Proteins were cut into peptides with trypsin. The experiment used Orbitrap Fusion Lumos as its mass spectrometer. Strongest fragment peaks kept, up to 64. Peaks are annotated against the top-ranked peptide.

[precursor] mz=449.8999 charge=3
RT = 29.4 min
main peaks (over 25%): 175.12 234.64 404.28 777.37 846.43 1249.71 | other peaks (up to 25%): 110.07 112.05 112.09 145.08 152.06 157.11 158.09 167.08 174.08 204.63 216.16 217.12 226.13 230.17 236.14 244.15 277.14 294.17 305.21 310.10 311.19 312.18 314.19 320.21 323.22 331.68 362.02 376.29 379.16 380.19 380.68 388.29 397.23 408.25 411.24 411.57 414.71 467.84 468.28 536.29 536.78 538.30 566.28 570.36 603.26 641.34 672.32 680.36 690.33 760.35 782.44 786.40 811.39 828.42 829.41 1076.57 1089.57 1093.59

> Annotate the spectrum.
110.07 → immonium H
112.09 → immonium R-NH3
157.11 → y1-H2O
158.09 → y1-NH3
175.12 → y1
226.13 → y3-NH3++
234.64 → y3++
294.17 → internal-HR
305.21 → intact tag
314.19 → y2-NH3
331.68 → y5-H2O++
376.29 → a1
404.28 → b1
468.28 → y3
538.30 → b7-H3PO4++
566.28 → y4-NH3
570.36 → b3-H3PO4
680.36 → y5
782.44 → b5-H3PO4
846.43 → y7-H3PO4

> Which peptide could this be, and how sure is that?
[+304.2071]-VPS[+79.9663]PDHRR
Match confidence: high
Runners-up: none found

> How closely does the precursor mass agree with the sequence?
Referenced to the computed m/z of 449.9000, the error is -0.2 ppm.